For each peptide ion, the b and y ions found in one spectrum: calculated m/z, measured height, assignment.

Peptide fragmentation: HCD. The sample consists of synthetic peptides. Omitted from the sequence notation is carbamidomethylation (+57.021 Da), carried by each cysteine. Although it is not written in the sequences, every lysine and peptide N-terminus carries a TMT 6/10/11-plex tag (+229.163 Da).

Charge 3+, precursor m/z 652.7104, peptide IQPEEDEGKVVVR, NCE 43
175.119,999 <y1+>
187.132,20 <y3++>
236.666,20 <y4++>
274.187,120 <y2+>
343.254,959 <b1+>
373.256,110 <y3+>
415.295,110 <y5++>
443.805,160 <y6++>
471.313,869 <b2+>
472.324,340 <y4+>
508.327,270 <y7++>
565.840,60 <y8++>
630.361,40 <y9++>
694.883,10 <y10++>
697.408,70 <b4+>
742.904,90 <b9++>
743.409,240 <y11++>
792.438,30 <b10++>
807.438,10 <y12++>
826.451,30 <b5+>
841.972,10 <b11++>
886.604,40 <y6+>
891.506,20 <b12++>
941.478,80 <b6+>
1015.646,40 <y7+>
1070.520,10 <b7+>
1127.542,10 <b8+>
1130.673,20 <y8+>
1259.716,10 <y9+>
1485.811,20 <y11+>

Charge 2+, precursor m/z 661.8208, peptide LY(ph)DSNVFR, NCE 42
175.119,859 <y1+>
322.187,240 <y2+>
343.254,310 <b1+>
421.256,130 <y3+>
535.299,80 <y4+>
586.284,150 <b2+>
622.331,999 <y5+>
701.311,470 <b3+>
737.358,60 <y6+>
788.343,100 <b4+>
902.386,400 <b5+>
980.387,60 <y7+>
1001.454,60 <b6+>

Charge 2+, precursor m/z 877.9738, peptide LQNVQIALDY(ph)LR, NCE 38
175.119,789 <y1+>
288.203,100 <y2+>
343.254,839 <b1+>
471.313,559 <b2+>
531.233,999 <y3+>
585.356,669 <b3+>
646.260,170 <y4+>
684.424,440 <b4+>
759.344,150 <y5+>
812.483,669 <b5+>
830.381,300 <y6+>
925.567,260 <b6+>
943.465,200 <y7+>
996.604,200 <b7+>
1071.523,30 <y8+>
1109.688,60 <b8+>
1170.592,100 <y9+>
1224.715,170 <b9+>
1284.635,120 <y10+>
1412.693,30 <y11+>

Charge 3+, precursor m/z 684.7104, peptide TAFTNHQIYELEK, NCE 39
331.218,70 <b1+>
376.276,430 <y1+>
402.255,130 <b2+>
451.240,689 <b6++>
505.318,400 <y2+>
515.269,999 <b7++>
549.323,230 <b3+>
571.811,160 <b8++>
618.402,380 <y3+>
650.371,200 <b4+>
653.343,40 <b9++>
717.864,30 <b10++>
747.445,320 <y4+>
764.414,839 <b5+>
901.473,150 <b6+>
910.508,539 <y5+>
1023.592,250 <y6+>
1029.531,20 <b7+>
1151.651,40 <y7+>

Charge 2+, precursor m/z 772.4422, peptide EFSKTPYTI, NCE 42
132.102,30 <y1+>
233.150,130 <y2+>
359.213,999 <b1+>
396.213,30 <y3+>
475.789,430 <b4++>
476.289,130 <y6++>
493.266,100 <y4+>
506.281,470 <b2+>
526.313,639 <b5++>
574.839,50 <b6++>
593.313,360 <b3+>
594.313,110 <y5+>
656.371,230 <b7++>
706.895,70 <b8++>
950.571,100 <b4+>
951.571,50 <y6+>
1038.603,40 <y7+>
1051.619,40 <b5+>
1185.672,50 <y8+>

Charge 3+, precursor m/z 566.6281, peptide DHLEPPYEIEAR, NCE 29
175.119,80 <y1+>
241.632,80 <b2++>
246.156,290 <y2+>
298.174,110 <b3++>
345.197,180 <b1+>
362.695,220 <b4++>
375.199,20 <y3+>
411.221,220 <b5++>
439.224,200 <y7++>
482.256,480 <b2+>
487.751,999 <y8++>
595.340,170 <b3+>
617.325,90 <y5+>
724.383,460 <b4+>
780.389,90 <y6+>
877.441,280 <y7+>
974.494,200 <y8+>
1103.537,10 <y9+>

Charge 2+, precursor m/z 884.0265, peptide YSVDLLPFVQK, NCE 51
376.276,170 <y1+>
393.234,509 <b1+>
480.266,430 <b2+>
504.334,100 <y2+>
579.334,110 <b3+>
603.403,40 <y3+>
694.361,999 <b4+>
750.471,10 <y4+>
807.445,80 <b5+>
847.524,10 <y5+>
920.529,10 <b6+>

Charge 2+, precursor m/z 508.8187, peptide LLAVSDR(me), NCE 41
189.135,999 <y1+>
304.162,30 <y2+>
343.254,260 <b1+>
391.194,20 <y3+>
456.338,150 <b2+>
490.262,20 <y4+>
527.375,210 <b3+>
561.299,50 <y5+>
626.444,60 <b4+>
674.383,70 <y6+>
713.476,20 <b5+>
828.503,40 <b6+>

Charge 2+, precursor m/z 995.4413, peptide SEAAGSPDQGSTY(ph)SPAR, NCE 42
175.119,519 <y1+>
246.156,50 <y2+>
317.202,450 <b1+>
343.209,360 <y3+>
430.241,230 <y4+>
446.245,999 <b2+>
517.282,759 <b3+>
588.319,529 <b4+>
645.341,460 <b5+>
673.271,90 <y5+>
732.373,599 <b6+>
774.318,70 <y6+>
861.350,80 <y7+>
918.372,100 <y8+>
944.452,320 <b8+>
1072.511,50 <b9+>
1129.532,50 <b10+>
1216.564,50 <b11+>
1258.510,100 <y11+>
1345.542,40 <y12+>
1473.601,40 <y14+>

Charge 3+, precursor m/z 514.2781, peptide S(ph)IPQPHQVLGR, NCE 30
175.119,120 <y1+>
232.140,90 <y2+>
345.224,190 <y3+>
355.209,270 <y6++>
397.169,200 <b1+>
403.735,879 <y7++>
444.293,529 <y4+>
485.241,300 <b6++>
510.253,360 <b2+>
516.291,250 <y9++>
549.271,190 <b7++>
572.352,999 <y5+>
572.833,70 <y10++>
598.805,60 <b8++>
607.305,50 <b3+>
709.410,290 <y6+>
735.364,689 <b4+>
806.463,569 <y7+>
934.522,20 <y8+>
1031.574,30 <y9+>

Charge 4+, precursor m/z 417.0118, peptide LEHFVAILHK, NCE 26
257.171,529 <y2++>
305.182,519 <b3++>
313.713,180 <y3++>
343.254,60 <b1+>
352.897,40 <y7+++>
370.255,90 <y4++>
376.276,639 <y1+>
378.716,300 <b4++>
398.583,80 <y8+++>
405.774,380 <y5++>
428.250,300 <b5++>
430.590,50 <b9+++>
455.308,500 <y6++>
463.768,999 <b6++>
472.297,619 <b2+>
513.335,529 <y2+>
520.311,220 <b7++>
528.842,450 <y7++>
576.853,40 <b8++>
597.371,20 <y8++>
609.356,440 <b3+>
626.419,160 <y3+>
739.503,20 <y4+>
756.424,20 <b4+>
810.540,30 <y5+>
926.530,20 <b6+>
1039.614,10 <b7+>

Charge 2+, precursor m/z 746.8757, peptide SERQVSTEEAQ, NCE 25
147.076,180 <y1+>
218.114,130 <y2+>
347.156,40 <y3+>
415.240,20 <b5++>
446.245,60 <b2+>
509.280,40 <b7++>
573.801,210 <b8++>
602.346,50 <b3+>
638.323,749 <b9++>
664.278,50 <y6+>
673.841,999 <b10++>
829.473,80 <b5+>
916.505,40 <b6+>
1047.506,50 <y9+>
1275.638,80 <b9+>
1346.675,140 <b10+>